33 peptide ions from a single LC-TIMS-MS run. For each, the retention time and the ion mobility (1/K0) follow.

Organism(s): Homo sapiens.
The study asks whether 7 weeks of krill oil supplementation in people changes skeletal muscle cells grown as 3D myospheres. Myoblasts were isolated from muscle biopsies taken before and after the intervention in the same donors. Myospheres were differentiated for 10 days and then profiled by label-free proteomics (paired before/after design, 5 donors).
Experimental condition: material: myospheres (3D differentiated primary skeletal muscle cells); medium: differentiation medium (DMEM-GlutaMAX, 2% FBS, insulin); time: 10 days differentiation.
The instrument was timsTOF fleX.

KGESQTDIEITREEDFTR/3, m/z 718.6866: 18.9 min, 1/K0 0.925
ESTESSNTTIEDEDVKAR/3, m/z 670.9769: 11.0 min, 1/K0 0.881
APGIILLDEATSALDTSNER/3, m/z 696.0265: 40.1 min, 1/K0 0.937
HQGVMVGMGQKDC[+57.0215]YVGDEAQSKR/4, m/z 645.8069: 11.5 min, 1/K0 0.886
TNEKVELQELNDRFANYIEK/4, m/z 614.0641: 30.9 min, 1/K0 0.865
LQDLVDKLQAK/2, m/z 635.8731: 21.4 min, 1/K0 0.936
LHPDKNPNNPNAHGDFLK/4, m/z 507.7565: 10.5 min, 1/K0 0.860
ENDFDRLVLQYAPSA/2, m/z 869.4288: 37.4 min, 1/K0 1.036
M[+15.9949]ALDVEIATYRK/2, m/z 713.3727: 21.9 min, 1/K0 0.978
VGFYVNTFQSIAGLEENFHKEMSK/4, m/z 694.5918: 39.2 min, 1/K0 0.863
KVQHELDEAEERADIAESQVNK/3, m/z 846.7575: 18.6 min, 1/K0 0.926
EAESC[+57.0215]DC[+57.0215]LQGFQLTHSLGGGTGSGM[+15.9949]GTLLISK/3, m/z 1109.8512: 32.6 min, 1/K0 1.073
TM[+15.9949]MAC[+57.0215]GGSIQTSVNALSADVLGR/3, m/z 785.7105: 36.1 min, 1/K0 1.009
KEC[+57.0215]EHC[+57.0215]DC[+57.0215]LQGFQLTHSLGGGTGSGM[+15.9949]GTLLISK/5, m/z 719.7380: 28.1 min, 1/K0 0.950
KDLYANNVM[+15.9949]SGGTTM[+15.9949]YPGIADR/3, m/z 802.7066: 20.3 min, 1/K0 0.901
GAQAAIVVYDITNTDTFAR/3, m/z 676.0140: 35.7 min, 1/K0 0.906
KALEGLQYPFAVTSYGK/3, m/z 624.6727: 30.8 min, 1/K0 0.864
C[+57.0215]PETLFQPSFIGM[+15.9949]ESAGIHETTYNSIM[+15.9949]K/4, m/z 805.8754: 33.0 min, 1/K0 0.993
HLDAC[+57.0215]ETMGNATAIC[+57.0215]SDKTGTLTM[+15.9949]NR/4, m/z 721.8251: 20.0 min, 1/K0 0.941
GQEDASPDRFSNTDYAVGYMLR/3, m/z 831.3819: 30.5 min, 1/K0 0.926
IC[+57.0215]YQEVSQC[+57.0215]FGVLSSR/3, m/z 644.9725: 32.7 min, 1/K0 0.882
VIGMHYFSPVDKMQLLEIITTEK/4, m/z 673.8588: 38.4 min, 1/K0 0.860
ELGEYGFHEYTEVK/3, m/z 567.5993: 23.4 min, 1/K0 0.854
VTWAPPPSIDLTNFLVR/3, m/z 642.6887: 42.0 min, 1/K0 0.925
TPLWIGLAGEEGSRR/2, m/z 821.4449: 29.9 min, 1/K0 1.106
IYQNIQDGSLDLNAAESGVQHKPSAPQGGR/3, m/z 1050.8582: 22.9 min, 1/K0 1.116
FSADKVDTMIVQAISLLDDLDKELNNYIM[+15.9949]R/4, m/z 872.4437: 42.2 min, 1/K0 1.041
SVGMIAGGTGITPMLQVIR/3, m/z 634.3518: 38.2 min, 1/K0 0.882
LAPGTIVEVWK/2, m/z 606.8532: 32.2 min, 1/K0 0.887
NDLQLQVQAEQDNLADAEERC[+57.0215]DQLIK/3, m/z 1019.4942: 31.8 min, 1/K0 1.039
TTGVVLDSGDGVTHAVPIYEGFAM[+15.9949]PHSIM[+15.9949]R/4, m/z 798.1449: 31.1 min, 1/K0 1.032
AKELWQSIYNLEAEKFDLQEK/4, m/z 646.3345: 35.4 min, 1/K0 0.889
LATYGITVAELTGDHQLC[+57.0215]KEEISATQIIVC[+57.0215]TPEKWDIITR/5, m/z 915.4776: 39.4 min, 1/K0 1.092